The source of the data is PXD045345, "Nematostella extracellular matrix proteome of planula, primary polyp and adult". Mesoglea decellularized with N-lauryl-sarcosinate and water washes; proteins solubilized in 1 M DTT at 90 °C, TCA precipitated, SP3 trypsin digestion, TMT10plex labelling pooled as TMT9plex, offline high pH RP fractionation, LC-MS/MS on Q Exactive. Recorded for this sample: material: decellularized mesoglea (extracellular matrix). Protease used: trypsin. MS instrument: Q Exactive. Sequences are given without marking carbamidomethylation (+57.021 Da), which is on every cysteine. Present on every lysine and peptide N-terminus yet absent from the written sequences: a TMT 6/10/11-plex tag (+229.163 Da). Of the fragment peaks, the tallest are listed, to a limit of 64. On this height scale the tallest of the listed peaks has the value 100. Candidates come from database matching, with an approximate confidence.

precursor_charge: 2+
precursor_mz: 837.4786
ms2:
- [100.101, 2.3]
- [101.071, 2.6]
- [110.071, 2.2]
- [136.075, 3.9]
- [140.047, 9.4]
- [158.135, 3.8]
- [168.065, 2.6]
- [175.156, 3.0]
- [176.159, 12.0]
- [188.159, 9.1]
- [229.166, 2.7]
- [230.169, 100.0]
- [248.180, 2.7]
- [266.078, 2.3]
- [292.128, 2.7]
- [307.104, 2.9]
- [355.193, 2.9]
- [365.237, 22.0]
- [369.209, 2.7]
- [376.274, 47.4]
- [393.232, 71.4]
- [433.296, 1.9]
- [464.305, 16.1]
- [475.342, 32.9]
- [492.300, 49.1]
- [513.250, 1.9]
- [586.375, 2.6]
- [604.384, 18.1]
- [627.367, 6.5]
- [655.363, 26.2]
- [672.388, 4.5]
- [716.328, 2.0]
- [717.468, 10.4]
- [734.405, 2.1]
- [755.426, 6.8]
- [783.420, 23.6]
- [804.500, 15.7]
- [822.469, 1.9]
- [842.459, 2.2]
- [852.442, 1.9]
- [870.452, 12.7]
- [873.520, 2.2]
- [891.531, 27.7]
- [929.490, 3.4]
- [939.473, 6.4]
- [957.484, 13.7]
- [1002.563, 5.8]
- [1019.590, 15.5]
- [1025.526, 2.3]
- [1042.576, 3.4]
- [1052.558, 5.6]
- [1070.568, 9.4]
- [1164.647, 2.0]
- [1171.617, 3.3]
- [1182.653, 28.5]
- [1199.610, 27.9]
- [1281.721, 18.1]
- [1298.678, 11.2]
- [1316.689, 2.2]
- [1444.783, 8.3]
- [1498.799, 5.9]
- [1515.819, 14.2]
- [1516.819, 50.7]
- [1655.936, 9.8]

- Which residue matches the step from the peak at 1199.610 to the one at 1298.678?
  Subtraction gives 99.068, which matches the residue mass of valine (V) (99.068).

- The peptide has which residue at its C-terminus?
  Lysine (K)

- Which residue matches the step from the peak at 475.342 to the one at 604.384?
  Gap of 129.042 observed, consistent with residue mass 129.043 for glutamate (E).

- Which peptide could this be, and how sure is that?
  {"YVYQSSLEVK": 0.99}

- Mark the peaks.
  376.274 y1
475.342 y2
604.384 y3
717.468 y4
804.500 y5
891.531 y6
1019.590 y7
1182.653 y8
1281.721 y9
393.232 b1
492.300 b2
655.363 b3
783.420 b4
870.452 b5
957.484 b6
1070.568 b7
1199.610 b8
1298.678 b9
586.375 y3-H2O
873.520 y6-H2O
1002.563 y7-NH3
1164.647 y8-H2O
852.442 b5-H2O
939.473 b6-H2O
1052.558 b7-H2O
365.237 a1
464.305 a2
627.367 a3
755.426 a4
842.459 a5
929.490 a6
1042.576 a7
1171.617 a8
292.128 YQ internal
101.071 imm. Q
136.075 imm. Y
230.169 tag ion

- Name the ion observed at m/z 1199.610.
  You are looking at b8 at m/z 1199.610, which corresponds to the first 8 residues (YVYQSSLE), charge 1+.

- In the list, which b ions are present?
  b1, b2, b3, b4, b5, b6, b7, b8 and b9.

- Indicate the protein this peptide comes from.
  Niemann-Pick type C2 sterol transporter 1 (npc2-1, A0A977T6V9), residues 110 to 119 (other genes whose proteins hold it: 1).